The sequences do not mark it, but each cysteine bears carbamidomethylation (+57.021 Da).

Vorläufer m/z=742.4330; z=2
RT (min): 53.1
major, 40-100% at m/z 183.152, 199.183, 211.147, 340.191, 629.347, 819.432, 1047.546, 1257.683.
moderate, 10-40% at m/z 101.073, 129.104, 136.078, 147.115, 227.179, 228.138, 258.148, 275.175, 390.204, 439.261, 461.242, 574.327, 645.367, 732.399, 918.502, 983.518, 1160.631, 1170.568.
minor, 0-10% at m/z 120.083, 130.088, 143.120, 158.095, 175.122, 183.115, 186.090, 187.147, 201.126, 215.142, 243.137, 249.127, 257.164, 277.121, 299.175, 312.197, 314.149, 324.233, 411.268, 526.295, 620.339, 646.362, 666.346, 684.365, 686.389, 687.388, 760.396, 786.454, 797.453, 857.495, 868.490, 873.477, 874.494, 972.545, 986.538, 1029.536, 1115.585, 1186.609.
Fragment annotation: 101.073: immonium Q; 129.104: y1-H2O; 130.088: y1-NH3; 147.115: y1; 183.152: internal IP-CO; 199.183: a2; 211.147: internal IP; 215.142: internal LE-CO; 227.179: b2; 243.137: internal LE; 257.164: y2-H2O; 258.148: y2-NH3; 275.175: y2; 324.233: b3; 340.191: internal PLE; 390.204: y3; 439.261: internal PLEV; 461.242: y4; 526.295: internal PLEVS; 574.327: y5; 620.339: y12-H2O++; 629.347: y12++; 645.367: y6; 732.399: y7; 819.432: y8; 918.502: y9; 1029.536: y10-H2O; 1047.546: y10; 1160.631: y11; 1257.683: y12
Ranked matches:
* IIPLEVSSALADQK [secure]
Monoisotopic mass: 1482.8294 Da
Backbone bonds with an ion: 12 of 13
Neutral mass: 1482.851 Da
Residues whose order the peaks leave open: none

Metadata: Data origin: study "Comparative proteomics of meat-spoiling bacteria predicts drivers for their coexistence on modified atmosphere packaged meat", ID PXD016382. Sample details: material: bacterial cells; medium: meat simulation medium; time: exponential growth phase. Peptides were produced with trypsin as the protease. How were the spectra acquired? On Q Exactive HF-X, using HCD.